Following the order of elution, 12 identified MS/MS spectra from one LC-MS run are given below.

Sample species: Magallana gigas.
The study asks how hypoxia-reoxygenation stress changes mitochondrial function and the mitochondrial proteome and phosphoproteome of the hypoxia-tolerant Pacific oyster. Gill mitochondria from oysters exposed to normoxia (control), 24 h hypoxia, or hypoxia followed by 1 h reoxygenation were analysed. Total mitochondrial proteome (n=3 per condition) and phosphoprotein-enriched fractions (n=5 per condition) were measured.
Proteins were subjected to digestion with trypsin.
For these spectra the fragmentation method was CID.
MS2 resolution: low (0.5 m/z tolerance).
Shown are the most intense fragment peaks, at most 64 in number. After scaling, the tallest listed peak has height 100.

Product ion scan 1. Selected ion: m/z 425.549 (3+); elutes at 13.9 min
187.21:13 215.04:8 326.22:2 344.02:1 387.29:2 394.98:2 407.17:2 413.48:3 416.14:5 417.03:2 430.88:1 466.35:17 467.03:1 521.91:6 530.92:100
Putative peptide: DVEASDNIQKR
Probability correct: 90%
Runners-up: none
Explained intensity: 88%
Fragment annotation: y9 2+ (530.92), y8 2+ (466.35), a2 (187.21), b2 (215.04), y9-H2O 2+ (521.91)

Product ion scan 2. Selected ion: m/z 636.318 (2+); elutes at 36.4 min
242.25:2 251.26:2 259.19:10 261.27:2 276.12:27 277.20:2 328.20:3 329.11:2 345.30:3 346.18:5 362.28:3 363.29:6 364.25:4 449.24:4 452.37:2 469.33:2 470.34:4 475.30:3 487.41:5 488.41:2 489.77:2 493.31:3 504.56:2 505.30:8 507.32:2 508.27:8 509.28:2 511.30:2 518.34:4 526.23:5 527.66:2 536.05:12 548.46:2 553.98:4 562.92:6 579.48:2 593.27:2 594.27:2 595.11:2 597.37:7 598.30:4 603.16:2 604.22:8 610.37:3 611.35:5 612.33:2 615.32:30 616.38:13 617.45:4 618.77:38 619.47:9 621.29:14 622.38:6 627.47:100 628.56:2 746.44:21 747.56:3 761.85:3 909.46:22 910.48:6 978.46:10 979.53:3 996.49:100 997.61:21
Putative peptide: FQSYIPSSTNK
Probability correct: 99%
Runners-up: none
Explained intensity: 71%; Taxon: Magallana gigas
Fragment annotation: parent-H2O 2+ (627.47), y9 (996.49), y6-H2O (615.32), b2 (276.12), y8 (909.46), y9 13C (997.61), y7 (746.44), b5-H2O (621.29), y6-H2O 13C (616.38), y9-H2O (978.46), b2-NH3 (259.19), b4-H2O (508.27), b3 (363.29), b8 (910.48), y10 2+ (562.92), a5 (611.35), b4 (526.23), b3-NH3 (346.18), y5-H2O (518.34), y4 (449.24), y7 13C (747.56), y3 (362.28), y2 (261.27)

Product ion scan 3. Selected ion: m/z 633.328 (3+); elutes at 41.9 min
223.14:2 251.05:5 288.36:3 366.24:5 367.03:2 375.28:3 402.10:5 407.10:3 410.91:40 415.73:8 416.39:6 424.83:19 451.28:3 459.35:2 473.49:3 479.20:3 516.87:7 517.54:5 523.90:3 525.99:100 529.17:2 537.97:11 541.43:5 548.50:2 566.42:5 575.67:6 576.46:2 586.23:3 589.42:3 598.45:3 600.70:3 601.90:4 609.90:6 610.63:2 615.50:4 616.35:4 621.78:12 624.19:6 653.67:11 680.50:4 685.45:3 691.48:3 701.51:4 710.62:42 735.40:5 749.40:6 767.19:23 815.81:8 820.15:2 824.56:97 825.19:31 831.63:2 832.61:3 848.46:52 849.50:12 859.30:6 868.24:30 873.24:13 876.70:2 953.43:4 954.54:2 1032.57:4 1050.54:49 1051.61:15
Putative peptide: YSDLNRVPEGSYTVVAK
Probability correct: 99%
Runners-up: none
Explained intensity: 69%; Taxon: Magallana gigas
Fragment annotation: y10 2+ (525.99), y8 or y15 2+ (824.56), b7 (848.46), y10 (1050.54), y13 2+ (710.62), y16 2+ (868.24), y14 2+ (767.19), b7 2+ (424.83), y10 13C (1051.61), b7 13C (849.50), b9 2+ (537.97), y12 2+ (653.67), b7-H2O 2+ (415.73), b11 2+ (609.90), y4 (416.39), b2 (251.05), b3 (366.24), y6 (680.50), y9 (953.43), b4 (479.20), b12 2+ (691.48), b8 2+ (473.49), b16 2+ (876.70), a2 (223.14), y9 13C (954.54)

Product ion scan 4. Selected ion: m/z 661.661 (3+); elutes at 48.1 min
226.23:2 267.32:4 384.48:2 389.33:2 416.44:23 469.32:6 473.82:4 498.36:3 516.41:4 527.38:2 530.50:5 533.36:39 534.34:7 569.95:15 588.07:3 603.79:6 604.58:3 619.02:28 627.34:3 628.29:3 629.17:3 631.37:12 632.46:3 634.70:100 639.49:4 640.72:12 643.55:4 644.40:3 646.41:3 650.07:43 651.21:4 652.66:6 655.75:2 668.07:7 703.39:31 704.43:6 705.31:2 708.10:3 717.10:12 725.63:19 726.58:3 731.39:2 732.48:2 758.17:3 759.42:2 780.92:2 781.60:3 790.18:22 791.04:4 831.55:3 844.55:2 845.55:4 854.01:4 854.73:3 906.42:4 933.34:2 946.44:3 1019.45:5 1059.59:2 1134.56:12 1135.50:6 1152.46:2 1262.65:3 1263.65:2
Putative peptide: EFKEDQFLDKGLPM(ox)NR
Probability correct: 99%
Runners-up: none
Explained intensity: 52%
Fragment annotation: y4 (533.36), y6 (703.39), y15 3+ (619.02), y7 2+ (416.44), y13 2+ (790.18), y12 2+ (725.63), y14 3+ (569.95), b12-H2O 2+ or y12-NH3 2+ (717.10), b10 2+ (640.72), b5-H2O (631.37), b9-H2O (1134.56), y11 2+ (668.07), y6 13C (704.43), b9-H2O 13C (1135.50), y9 2+ (530.50), y8 2+ (473.82), y14 2+ (854.01), b7-H2O (906.42), b10-H2O (1262.65), b5-H2O 13C (632.46), y5 (646.41), y8 (946.44), y7 (831.55), b9 (1152.46), b6 2+ (389.33), y9 (1059.59)

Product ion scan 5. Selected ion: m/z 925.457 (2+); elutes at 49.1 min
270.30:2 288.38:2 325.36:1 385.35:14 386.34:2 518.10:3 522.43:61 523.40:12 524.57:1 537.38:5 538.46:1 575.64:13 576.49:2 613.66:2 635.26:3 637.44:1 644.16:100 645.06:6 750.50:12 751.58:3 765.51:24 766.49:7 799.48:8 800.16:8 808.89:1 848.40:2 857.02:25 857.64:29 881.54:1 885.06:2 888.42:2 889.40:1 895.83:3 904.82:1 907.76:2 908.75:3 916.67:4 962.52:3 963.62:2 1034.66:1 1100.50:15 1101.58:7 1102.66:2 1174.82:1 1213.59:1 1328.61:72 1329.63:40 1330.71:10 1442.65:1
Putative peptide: GMYPDPARPDIDLRPH
Probability correct: 90%
Runners-up: none
Explained intensity: 64%
Fragment annotation: y11 2+ (644.16), b12 (1328.61), y4 (522.43), b12 13C (1329.63), b10 (1100.50), y6 (750.50), y4 13C (523.40), b14 2+ (799.48), parent-H2O 2+ (916.67), y8 (962.52), y6 13C (751.58), b8 (888.42), y8 13C (963.62), b11 (1213.59), b8 13C (889.40)

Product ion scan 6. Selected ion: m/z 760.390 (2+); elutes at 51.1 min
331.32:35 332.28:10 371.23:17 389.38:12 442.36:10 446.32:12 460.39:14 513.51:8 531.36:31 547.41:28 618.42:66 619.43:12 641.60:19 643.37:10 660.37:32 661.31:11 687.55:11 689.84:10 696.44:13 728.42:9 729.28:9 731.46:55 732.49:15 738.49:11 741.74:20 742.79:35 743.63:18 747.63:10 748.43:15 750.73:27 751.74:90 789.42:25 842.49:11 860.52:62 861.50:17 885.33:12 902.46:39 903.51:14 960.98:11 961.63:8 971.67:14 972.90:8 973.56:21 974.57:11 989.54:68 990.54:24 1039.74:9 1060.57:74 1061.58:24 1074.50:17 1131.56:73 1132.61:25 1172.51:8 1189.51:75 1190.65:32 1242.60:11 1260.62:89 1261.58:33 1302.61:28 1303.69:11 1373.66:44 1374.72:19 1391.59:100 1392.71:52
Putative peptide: KMEAAEEIATDLAK
Probability correct: 99%
Runners-up: none
Explained intensity: 82%
Fragment annotation: y13 (1391.59), parent-H2O 2+ (751.74), y12 (1260.62), b11 (1189.51), y10 (1060.57), y11 (1131.56), y9 (989.54), y6 (618.42), y8 (860.52), y7 (731.46), y13 13C (1392.71), b13 (1373.66), b8 (902.46), y3 (331.32), y12 13C (1261.58), b6 (660.37), b11 13C (1190.65), b5 (531.36), b12 (1302.61), y5 (547.41), y11 13C (1132.61), b7 (789.42), y9 13C (990.54), y10 13C (1061.58), b9 (973.56), y8 13C (861.50), b3-H2O (371.23), b10 (1074.50), y7 13C (732.49), b4 (460.39), b8 13C (903.51), y13 2+ (696.44), y6 13C (619.43), y4 (446.32), b6 13C (661.31), y8-H2O (842.49), b13 2+ or y13-H2O 2+ (687.55), b12 13C (1303.69), b9 13C (974.57), b6-NH3 (643.37), b11-NH3 (1172.51)

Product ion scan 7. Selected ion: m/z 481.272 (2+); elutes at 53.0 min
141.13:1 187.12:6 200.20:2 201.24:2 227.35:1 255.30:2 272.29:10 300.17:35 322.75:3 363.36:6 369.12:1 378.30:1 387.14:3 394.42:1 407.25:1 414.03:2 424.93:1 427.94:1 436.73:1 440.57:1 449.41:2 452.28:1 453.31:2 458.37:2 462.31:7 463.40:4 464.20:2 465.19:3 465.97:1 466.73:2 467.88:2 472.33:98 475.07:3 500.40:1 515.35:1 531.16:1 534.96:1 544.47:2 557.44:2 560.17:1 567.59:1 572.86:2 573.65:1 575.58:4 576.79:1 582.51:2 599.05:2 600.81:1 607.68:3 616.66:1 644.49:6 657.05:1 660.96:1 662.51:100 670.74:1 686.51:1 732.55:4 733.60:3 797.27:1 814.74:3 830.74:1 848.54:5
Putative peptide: LWSLVSEK
Probability correct: 99%
Runners-up: none
Explained intensity: 74%
Fragment annotation: y6 (662.51), parent-H2O 2+ (472.33), b2 (300.17), a2 (272.29), y4 (462.31), y6-H2O (644.49), y3 (363.36), y7 (848.54), y5 (575.58), b3 (387.14)

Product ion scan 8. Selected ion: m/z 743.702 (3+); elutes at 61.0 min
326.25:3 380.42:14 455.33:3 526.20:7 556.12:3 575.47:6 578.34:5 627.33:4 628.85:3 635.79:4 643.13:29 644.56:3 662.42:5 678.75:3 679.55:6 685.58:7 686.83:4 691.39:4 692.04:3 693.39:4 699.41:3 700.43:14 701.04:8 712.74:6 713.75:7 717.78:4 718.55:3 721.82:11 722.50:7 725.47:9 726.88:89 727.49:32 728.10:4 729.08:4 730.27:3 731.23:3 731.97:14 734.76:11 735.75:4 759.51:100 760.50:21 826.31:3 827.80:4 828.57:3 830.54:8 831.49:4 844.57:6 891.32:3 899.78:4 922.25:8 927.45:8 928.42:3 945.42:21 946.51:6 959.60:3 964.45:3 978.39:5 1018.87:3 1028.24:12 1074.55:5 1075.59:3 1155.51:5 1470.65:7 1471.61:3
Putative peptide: ETAHEYLTPIDEAPSGMLVR
Probability correct: 99%
Runners-up: none
Explained intensity: 65%
Fragment annotation: y7 (759.51), b13-H2O 2+ (726.88), y12 2+ (643.13), y7 13C (760.50), b8 (945.42), b12 2+ (700.43), y7 2+ (380.42), b19 2+ (1028.24), y8 (830.54), b17 2+ (922.25), b8-H2O (927.45), b13 (1470.65), b7 (844.57), b8 13C (946.51), y5 (575.47), b10 (1155.51), y10 (1074.55), y6 (662.42), b10 2+ (578.34), y13 2+ (693.39), b11 2+ (635.79), y9 (959.60), y10 13C (1075.59), b13 13C (1471.61), b8-H2O 13C (928.42), b6 (731.23)

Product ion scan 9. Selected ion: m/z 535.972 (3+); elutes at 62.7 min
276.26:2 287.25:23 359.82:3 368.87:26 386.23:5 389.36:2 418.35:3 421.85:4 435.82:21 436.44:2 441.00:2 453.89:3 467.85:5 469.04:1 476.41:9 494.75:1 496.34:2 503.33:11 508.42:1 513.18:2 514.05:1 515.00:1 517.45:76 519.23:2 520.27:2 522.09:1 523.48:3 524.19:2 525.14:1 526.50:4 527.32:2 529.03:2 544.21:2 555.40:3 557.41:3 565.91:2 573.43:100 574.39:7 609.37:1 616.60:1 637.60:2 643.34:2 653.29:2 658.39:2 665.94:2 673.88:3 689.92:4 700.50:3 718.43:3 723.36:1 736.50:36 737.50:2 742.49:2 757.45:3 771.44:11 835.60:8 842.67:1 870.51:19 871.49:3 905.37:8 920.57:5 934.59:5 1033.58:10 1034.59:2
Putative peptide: VKFPDIAVYPSLTR
Probability correct: 99%
Runners-up: none
Explained intensity: 81%
Fragment annotation: y5 (573.43), b9 2+ (517.45), y6 (736.50), y6 2+ (368.87), y5 2+ (287.25), b8 2+ (435.82), b8 (870.51), b7 (771.44), y13 3+ (503.33), b9 (1033.58), y4 (476.41), y7 (835.60), y5 13C (574.39), b7 2+ (386.23), y12 2+ (689.92), b6 (700.50), y7 2+ (418.35), y5-H2O (555.40), y6-H2O (718.43), y8 2+ (453.89), b8 13C (871.49), y3 (389.36), b10 2+ (565.91), b12 2+ (665.94), y2 (276.26), y6 13C (737.50), b9 13C (1034.59)

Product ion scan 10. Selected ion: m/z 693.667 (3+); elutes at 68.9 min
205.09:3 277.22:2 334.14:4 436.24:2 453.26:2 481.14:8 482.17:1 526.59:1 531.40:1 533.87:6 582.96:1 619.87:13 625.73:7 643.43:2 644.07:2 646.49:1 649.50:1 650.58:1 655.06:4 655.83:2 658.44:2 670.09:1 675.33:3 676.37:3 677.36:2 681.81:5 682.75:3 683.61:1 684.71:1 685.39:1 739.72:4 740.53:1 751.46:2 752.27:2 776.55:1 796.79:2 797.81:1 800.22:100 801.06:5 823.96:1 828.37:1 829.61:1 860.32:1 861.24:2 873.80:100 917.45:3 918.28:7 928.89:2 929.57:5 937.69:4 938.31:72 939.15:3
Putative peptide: GFEFPSEGSSAALLSWHEK
Probability correct: 90%
Runners-up: none
Explained intensity: 73%
Fragment annotation: y15 2+ (800.22), y16 2+ (873.80), b9 or y17 2+ (938.31), y17-H2O 3+ (619.87), b4 (481.14), b3 (334.14), b2 (205.09), b4 13C (482.17)

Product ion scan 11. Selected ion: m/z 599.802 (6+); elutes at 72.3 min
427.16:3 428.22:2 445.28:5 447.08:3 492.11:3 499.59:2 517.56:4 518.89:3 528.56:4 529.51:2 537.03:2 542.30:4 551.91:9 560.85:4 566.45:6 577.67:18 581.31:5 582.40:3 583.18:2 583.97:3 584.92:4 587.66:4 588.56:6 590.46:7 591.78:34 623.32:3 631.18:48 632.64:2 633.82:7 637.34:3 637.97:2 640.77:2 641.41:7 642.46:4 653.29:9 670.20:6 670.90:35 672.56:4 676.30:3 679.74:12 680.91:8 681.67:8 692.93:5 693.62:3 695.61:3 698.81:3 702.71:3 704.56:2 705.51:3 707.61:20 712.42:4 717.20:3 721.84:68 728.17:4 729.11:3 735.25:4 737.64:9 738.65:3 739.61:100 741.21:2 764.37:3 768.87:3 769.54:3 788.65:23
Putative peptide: SNNEPVAGFFTHIGEQNVVHHLWGYKDLQTR
Probability correct: 90%
Runners-up: none
Explained intensity: 4%
Fragment annotation: b6 (641.41), b4 (445.28), b5 (542.30), b7 (712.42), b6 13C (642.46)

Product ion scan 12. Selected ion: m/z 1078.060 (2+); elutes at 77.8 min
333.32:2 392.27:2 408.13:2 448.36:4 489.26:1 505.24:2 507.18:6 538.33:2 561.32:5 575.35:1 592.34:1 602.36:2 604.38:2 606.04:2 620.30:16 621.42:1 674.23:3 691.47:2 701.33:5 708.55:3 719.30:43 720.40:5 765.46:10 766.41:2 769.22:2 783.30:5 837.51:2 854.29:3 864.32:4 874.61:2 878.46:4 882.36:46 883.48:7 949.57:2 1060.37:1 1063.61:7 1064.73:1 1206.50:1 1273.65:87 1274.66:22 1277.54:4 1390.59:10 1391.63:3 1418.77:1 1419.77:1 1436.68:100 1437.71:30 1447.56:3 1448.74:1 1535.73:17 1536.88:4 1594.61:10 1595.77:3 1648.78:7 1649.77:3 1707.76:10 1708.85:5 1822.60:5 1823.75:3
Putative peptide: DYEVLVYPINALGFLDWK
Probability correct: 99%
Runners-up: none
Explained intensity: 93%; Taxon: Magallana gigas
Fragment annotation: y12 (1436.68), y11 (1273.65), b7 (882.36), b6 (719.30), y12 13C (1437.71), y11 13C (1274.66), y13 (1535.73), b5 (620.30), y6 (765.46), b12 (1390.59), b14 (1594.61), b15 (1707.76), y14 (1648.78), y9 (1063.61), b7 13C (883.48), b4 (507.18), b6 13C (720.40), b6-H2O (701.33), b15 13C (1708.85), y4 (561.32), y7 (878.46), y13 13C (1536.88), b11 (1277.54), y3 (448.36), b7-H2O (864.32), b13 (1447.56), b12 13C (1391.63), y14 13C (1649.77), a7 (854.29), b14 13C (1595.77), y5 (708.55), y2 (333.32), y8 (949.57), b3 (408.13), y15 2+ (874.61), y6 13C (766.41), y9 13C (1064.73), b5 13C (621.42), b10 (1206.50), b13 13C (1448.74)